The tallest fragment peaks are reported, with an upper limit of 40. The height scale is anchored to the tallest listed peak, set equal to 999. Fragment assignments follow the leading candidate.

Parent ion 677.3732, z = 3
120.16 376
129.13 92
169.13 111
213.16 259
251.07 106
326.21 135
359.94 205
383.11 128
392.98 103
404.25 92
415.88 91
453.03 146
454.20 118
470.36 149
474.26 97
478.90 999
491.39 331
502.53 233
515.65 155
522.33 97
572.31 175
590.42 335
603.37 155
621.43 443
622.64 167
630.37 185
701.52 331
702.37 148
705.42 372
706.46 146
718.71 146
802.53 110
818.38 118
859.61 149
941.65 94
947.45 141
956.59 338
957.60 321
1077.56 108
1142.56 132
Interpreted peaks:
359.94	b7++
478.90	y9++
502.53	b10++
522.33	b5
603.37	b6-H2O
621.43	b6
630.37	y5
701.52	y6
702.37	y6 13C
705.42	y14++
802.53	y7
859.61	y8
956.59	y9
Matches:
1. IHAVTVPVEGAPGTADVLQR [almost certain]
Formula: C89H148N26O28 | Calculated mass: 2029.0956 Da | Error: +1.0 ppm | Explained intensity: 46% | Bonds covered: 9 of 19 | Measured neutral mass: 2029.098 Da

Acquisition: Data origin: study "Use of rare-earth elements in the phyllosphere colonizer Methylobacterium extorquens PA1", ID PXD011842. The material is from Methylorubrum extorquens PA1. Conditions of this sample: strain: PA1; material: bacterial cells. The proteins underwent trypsin digestion. The instrument in this experiment was Orbitrap Fusion; ions were fragmented by HCD. Fragment tolerance: 0.5 m/z.